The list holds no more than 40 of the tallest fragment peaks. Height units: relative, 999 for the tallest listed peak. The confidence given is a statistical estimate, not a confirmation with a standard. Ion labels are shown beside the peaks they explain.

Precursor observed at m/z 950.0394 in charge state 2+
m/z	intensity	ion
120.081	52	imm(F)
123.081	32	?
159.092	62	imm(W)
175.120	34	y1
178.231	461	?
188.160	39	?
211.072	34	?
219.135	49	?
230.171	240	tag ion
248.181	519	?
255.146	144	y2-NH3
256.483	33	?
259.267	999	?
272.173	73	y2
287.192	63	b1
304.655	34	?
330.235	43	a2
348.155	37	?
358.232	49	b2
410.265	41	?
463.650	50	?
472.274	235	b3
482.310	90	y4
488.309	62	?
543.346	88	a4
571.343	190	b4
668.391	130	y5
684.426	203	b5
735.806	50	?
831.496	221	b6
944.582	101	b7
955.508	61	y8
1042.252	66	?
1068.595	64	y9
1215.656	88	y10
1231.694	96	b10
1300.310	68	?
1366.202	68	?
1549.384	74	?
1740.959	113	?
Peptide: [+229.1629]-GANVLFISAEWPLPR (99%)
PTMs: a TMT 6/10/11-plex tag on the N-terminus
Explained intensity: 45%
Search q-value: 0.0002
Protein match: 2-oxoglutaramate amidase (mtnU, O31664)
Species: Bacillus subtilis
Order not fixed by the main ion series: S8-E10, P12-L13

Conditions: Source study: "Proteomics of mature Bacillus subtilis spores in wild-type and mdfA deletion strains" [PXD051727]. Species sampled: Bacillus subtilis PY79. Experimental condition: strain: PY79; material: mature spores; extract: high pH reversed-phase peptide fraction; fraction: 8. Cleavage enzyme: trypsin. Instrument for these spectra: Orbitrap Fusion.